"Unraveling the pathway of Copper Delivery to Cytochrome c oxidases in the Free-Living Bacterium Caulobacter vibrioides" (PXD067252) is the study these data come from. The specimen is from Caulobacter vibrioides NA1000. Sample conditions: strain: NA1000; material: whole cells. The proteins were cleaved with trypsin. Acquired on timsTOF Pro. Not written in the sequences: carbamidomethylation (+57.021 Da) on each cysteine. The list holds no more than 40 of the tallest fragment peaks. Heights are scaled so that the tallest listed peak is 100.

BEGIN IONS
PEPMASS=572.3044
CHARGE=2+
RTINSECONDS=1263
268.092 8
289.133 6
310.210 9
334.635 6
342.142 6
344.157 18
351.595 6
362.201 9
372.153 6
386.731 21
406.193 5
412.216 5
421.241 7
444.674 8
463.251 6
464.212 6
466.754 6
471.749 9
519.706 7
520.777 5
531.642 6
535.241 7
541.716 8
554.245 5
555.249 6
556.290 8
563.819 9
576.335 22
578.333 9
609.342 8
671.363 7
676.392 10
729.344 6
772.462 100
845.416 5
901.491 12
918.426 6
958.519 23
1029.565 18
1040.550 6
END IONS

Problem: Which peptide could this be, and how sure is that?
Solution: NAGEPVLTGSAK 99%

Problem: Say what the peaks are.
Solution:
310.210	int PVL
344.157	a4
362.201	y4
372.153	b4
386.731	y8 2+
463.251	y5
576.335	y6
772.462	y8
901.491	y9
958.519	y10
1029.565	y11

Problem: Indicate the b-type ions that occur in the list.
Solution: b4.

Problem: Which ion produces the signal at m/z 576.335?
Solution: The peak at m/z 576.335 comes from y6, that is, the last 6 residues (LTGSAK), charge 1+.

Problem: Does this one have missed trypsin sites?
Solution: Missed sites: 0.